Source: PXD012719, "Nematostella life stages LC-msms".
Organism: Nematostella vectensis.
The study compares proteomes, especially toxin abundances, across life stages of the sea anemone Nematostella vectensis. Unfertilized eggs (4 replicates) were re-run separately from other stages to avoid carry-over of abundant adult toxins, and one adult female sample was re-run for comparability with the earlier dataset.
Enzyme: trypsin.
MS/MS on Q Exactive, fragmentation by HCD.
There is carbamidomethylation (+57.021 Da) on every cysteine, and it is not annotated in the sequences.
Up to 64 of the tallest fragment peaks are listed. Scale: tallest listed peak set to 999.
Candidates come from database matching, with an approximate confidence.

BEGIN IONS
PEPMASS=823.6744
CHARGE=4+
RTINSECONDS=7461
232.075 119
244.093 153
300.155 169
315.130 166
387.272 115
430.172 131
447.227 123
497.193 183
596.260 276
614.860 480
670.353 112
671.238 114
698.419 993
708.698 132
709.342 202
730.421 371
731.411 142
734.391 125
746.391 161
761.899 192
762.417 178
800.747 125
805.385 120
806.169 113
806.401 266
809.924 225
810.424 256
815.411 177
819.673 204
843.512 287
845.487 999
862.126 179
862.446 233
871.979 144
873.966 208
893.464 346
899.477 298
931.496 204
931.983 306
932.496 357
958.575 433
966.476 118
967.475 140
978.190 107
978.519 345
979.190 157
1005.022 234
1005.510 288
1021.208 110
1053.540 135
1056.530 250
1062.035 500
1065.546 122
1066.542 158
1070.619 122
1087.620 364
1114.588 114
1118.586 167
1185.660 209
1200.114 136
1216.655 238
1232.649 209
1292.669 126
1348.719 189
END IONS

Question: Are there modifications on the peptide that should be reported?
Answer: Negative.

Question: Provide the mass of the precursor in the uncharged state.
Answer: Mass (neutral) 3290.668 Da, computed as (m/z − 1.00728) × 4.

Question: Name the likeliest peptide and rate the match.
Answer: {"ACQHVILAYLNFDKCTELRVESVWALR": "high"}

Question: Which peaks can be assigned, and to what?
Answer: 232.075 [b2] | 497.193 [b4] | 596.260 [b5] | 614.860 [y10++] | 670.353 [y16+++] | 709.342 [b6] | 731.411 [y6] | 809.924 [y13++] | 810.424 [y13++ isotope] | 873.966 [y14++] | 893.464 [b8] | 899.477 [y22+++] | 931.496 [y15++] | 932.496 [y23+++] | 978.190 [y24+++] | 978.519 [y24+++ isotope] | 1005.022 [y16++] | 1053.540 [y17-NH3++] | 1056.530 [b9] | 1062.035 [y17++] | 1118.586 [y18++] | 1200.114 [y19++] | 1348.719 [y22++]

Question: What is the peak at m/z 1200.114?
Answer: m/z 1200.114: y19++, the last 19 residues (YLNFDKCTELRVESVWALR), charge 2+.

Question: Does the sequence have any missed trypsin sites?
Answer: Uncut after K14 and R19; total 2.

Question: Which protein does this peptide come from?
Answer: Vitellogenin (NEMVEDRAFT_v1g205229, A7S177), residues 577 to 603.